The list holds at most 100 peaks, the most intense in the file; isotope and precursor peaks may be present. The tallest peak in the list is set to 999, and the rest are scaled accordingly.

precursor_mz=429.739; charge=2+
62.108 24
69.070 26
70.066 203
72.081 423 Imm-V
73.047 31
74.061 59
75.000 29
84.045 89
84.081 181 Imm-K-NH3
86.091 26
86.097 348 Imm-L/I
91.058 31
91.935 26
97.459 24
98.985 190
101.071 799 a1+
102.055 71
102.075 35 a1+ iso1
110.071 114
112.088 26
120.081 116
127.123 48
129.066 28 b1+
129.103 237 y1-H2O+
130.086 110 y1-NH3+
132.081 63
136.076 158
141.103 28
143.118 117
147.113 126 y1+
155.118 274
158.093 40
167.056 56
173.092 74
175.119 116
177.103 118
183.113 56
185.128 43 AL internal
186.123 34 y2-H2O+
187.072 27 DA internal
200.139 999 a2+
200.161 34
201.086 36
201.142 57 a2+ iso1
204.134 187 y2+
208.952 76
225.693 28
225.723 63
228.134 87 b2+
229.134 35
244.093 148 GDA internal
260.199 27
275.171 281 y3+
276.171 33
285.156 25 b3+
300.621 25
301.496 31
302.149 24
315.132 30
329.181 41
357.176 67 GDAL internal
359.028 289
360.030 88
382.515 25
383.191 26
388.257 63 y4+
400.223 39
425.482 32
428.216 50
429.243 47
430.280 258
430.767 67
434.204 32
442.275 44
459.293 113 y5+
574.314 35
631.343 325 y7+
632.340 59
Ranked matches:
1. [+57.0215]-AVGDALAGK: 0.90
Elemental formula: C36H63N11O13
Calculated monoisotopic mass: 857.4607 Da
Matched intensity: 55%
Cleavages seen: 8 of 8
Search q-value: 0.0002
From protein: DUF3107 domain-containing protein (OGH68_24140, A0ABY6IB80)
Residues: 28-36
Species: Streptomyces peucetius

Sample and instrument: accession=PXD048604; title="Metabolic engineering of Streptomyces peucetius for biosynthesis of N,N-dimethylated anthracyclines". Organism: Streptomyces peucetius subsp. caesius. Cleaved with trypsin. How were the spectra acquired? On Q Exactive HF, using HCD.